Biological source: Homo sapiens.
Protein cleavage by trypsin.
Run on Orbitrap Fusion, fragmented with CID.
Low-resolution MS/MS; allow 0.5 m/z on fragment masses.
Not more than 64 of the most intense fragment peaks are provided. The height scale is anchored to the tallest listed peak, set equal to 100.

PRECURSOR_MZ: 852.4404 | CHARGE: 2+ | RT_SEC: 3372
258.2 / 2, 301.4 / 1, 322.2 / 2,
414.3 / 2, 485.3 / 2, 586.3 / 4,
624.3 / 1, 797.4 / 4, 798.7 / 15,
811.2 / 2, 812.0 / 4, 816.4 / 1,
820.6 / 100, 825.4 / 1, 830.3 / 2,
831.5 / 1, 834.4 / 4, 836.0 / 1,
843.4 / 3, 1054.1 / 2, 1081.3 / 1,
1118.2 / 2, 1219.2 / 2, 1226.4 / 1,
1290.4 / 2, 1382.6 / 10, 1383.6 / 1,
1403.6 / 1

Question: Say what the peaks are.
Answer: 322.2 (y2 +M[+15.9949]R) | 1118.2 (y9) | 414.3 (b2 +[+229.1629]-AI) | 485.3 (b3 +A) | 586.3 (b4 +T) | 797.4 (b6 +PN) | 1382.6 (b11) | 843.4 (p-18^2) | 1383.6 (b11 13C)

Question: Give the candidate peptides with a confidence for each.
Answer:
* [+229.1629]-AIATPNQGVWDM[+15.9949]R - 0.99